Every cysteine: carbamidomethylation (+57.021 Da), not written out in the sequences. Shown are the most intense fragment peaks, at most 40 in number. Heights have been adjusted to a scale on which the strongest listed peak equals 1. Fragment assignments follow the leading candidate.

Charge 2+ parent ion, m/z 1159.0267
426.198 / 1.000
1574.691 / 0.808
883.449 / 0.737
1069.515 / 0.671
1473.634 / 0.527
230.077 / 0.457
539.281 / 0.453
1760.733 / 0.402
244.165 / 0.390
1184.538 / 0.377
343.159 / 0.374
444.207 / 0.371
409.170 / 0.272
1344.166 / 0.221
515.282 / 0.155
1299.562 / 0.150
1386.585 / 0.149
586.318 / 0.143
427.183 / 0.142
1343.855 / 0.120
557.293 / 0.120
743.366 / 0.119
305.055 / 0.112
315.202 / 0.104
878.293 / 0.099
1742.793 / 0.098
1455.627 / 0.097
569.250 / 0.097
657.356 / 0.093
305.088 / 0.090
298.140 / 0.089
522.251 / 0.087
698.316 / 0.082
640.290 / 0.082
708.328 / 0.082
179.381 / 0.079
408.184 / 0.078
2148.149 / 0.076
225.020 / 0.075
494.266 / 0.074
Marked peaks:
y2 244.17
y3 315.20
y5 515.28
y6 586.32
y7 657.36
y9 883.45
y11 1069.52
y12 1184.54
y13 1299.56
y14 1386.59
y15 1473.63
y16 1574.69
y17 1760.73
b2 230.08
b3 343.16
b4 444.21
b5 557.29
b6 743.37
y15-H2O 1455.63
b4-H2O 426.20
b4-NH3 427.18
b5-H2O 539.28
int PEA 298.14
Best candidate: DNLTLWTSSDN[Deamidated]GEPEAAAEAPK
Match confidence: 0.99
Formula: C98H149N25O40
Explained intensity: 81%
Cleavages seen: 16 of 21
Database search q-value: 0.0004
Protein match: 14-3-3 domain-containing protein (SMACR_04577, A0A8S9A2I6)
Position in protein: 206-227
Observed mass: 2316.039 Da

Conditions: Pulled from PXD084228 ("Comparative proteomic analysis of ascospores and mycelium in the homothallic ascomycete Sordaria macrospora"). The analysed material came from Sordaria macrospora. Sample conditions: genotype: wild type; medium: SWG medium. Proteolysis was carried out with trypsin. The peptide ions were fragmented by HCD; the mass spectrometer was Q Exactive HF.